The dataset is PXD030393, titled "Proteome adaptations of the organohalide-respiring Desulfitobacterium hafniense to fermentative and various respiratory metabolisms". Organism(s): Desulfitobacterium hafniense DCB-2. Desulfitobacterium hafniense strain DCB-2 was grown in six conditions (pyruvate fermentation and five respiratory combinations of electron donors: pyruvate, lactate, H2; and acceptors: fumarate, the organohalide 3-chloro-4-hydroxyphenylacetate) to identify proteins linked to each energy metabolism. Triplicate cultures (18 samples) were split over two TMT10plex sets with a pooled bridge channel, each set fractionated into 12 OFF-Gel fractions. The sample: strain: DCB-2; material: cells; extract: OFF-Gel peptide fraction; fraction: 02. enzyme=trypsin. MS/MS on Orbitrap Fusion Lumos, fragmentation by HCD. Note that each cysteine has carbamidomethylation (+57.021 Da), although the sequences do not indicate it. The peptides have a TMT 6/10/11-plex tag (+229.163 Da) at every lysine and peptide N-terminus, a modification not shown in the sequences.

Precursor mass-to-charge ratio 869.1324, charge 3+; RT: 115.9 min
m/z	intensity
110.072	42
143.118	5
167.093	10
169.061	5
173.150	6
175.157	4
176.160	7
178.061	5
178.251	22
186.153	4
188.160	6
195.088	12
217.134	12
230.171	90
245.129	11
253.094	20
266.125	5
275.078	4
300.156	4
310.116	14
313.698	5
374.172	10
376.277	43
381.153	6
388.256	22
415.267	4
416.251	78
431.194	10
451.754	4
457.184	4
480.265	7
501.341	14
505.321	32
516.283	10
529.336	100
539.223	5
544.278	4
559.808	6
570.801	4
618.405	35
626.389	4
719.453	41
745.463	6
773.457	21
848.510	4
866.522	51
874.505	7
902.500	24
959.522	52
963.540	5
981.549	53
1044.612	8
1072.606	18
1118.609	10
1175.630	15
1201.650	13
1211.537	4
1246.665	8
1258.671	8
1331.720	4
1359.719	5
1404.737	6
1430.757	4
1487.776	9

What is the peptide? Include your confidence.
{"WLPFEGLEGTAGHDFTLEK": 0.99}

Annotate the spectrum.
110.072	H immonium
167.093	internal GH-CO
195.088	internal GH
217.134	internal PF-CO
230.171	cleaved tag
245.129	internal PF
253.094	internal HD
266.125	internal AGH
300.156	internal EGL
310.116	internal GHD
374.172	internal PFE
376.277	y1
381.153	internal AGHD
388.256	a1
416.251	b1
431.194	internal PFEG
457.184	internal GHDF
501.341	a2
505.321	y2
529.336	b2
544.278	internal PFEGL
559.808	y7++
618.405	y3
626.389	b3
719.453	y4
745.463	a4
773.457	b4
848.510	y5-H2O
866.522	y5
874.505	a5
902.500	b5
959.522	b6
963.540	y6-H2O
981.549	y6
1044.612	a7
1072.606	b7
1118.609	y7
1175.630	y8
1201.650	b8
1246.665	y9
1258.671	b9
1331.720	a10
1359.719	b10
1404.737	y11
1430.757	b11
1487.776	b12

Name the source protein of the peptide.
Fumarylacetoacetate (FAA) hydrolase (Dhaf_1979, B8FRA4), residues 118 to 136.

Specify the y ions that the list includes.
y1, y2, y3, y4, y5, y6, y7, y8, y9 and y11.

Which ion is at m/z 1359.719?
That peak, m/z 1359.719, is b10: the first 10 residues (WLPFEGLEGT), charge 1+.